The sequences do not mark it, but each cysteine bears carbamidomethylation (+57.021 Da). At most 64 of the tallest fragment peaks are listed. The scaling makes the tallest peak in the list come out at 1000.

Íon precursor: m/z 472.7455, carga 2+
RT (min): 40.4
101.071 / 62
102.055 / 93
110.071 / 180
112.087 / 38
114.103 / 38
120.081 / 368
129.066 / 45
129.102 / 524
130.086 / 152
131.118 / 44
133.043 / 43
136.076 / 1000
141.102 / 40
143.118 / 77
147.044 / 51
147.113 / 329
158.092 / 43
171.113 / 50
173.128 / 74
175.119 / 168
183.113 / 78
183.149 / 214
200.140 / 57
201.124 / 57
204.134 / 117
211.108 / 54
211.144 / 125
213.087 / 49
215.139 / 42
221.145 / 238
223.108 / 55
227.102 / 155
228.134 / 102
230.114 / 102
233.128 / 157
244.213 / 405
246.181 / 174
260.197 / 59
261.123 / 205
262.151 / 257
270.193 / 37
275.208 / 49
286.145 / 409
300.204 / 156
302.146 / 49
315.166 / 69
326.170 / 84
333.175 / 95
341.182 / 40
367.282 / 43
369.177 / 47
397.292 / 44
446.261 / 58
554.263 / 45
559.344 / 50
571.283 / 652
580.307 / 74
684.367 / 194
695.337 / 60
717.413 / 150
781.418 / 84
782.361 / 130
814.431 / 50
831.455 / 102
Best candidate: YPLPPDSR, probability 99%
Modified residues: none | Calculated mass: 943.4763 Da | Precursor mass error: +0.1 ppm | Intensity explained: 36% | Protein's organism: Entamoeba histolytica | Observed mass: 943.476 Da | Order taken from the database: P4-D6
Peaks accounted for: 112.087 = imm. R-NH3, 136.076 = imm. Y, 158.092 = y1-NH3, 175.119 = y1, 233.128 = a2, 261.123 = b2, 262.151 = y2, 286.145 = y5++, 571.283 = y5, 684.367 = y6, 781.418 = y7
Looks chimeric with: LNGTLIEGK, 2+, precursor 472.78. Ions: 147.113 = y1, 204.134 = y2, 228.134 = b2, 333.175 = y3, 446.261 = y4, 559.344 = y5, 717.413 = y7, 831.455 = y8

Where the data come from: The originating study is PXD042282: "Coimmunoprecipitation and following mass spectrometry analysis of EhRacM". The analysed material came from Entamoeba histolytica HM-1:IMSS. Experimental condition: strain: HM-1:IMSS; material: trophozoites; genotype: HA-EhRacM overexpression; treatment: DSP crosslinking; medium: BIS medium; extract: anti-HA co-immunoprecipitation eluate. The protease here was trypsin. Source instrument: Orbitrap Fusion Lumos.